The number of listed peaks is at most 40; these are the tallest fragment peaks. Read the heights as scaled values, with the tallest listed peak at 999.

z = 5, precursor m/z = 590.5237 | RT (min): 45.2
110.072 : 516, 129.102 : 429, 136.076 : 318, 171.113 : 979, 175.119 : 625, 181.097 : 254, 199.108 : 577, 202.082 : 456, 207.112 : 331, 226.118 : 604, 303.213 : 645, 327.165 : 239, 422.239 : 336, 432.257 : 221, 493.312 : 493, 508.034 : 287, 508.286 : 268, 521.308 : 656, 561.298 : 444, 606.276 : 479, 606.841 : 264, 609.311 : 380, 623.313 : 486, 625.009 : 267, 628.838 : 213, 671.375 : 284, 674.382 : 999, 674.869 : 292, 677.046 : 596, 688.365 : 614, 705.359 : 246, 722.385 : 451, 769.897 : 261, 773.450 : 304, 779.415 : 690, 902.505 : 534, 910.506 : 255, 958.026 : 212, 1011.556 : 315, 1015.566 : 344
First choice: SNPPGLGVPTPQTLQLHSLTHVIEEKGV, probable
PTMs: none
Molecular formula: C131H214N36O41
Precursor error: +1.8 ppm
Explained intensity: 37%
Backbone bonds with an ion: 12 of 27
Protein match: Septin-12 (SEPTIN12, Q8IYM1)
Position in protein: 77-104
Taxon: Homo sapiens
Neutral mass: 2947.582 Da
Residues whose order the peaks leave open: S1-N2, P3-G7, P9-T10, P11-Q12, T13-L16, H17-L19, E25-V28
Interpreted peaks: {"imm H": 110.072, "b2": 202.082, "y4": 432.257, "y5": 561.298, "b7": 623.313, "y6": 674.382, "y12(2+)": 674.869, "y18(3+)": 677.046, "b8-NH3": 705.359, "b8": 722.385, "y7": 773.450, "y16(2+)": 902.505, "y8": 910.506, "y17-NH3(2+)": 958.026, "y9": 1011.556}

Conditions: Species of origin: Homo sapiens. Fragmentation | HCD.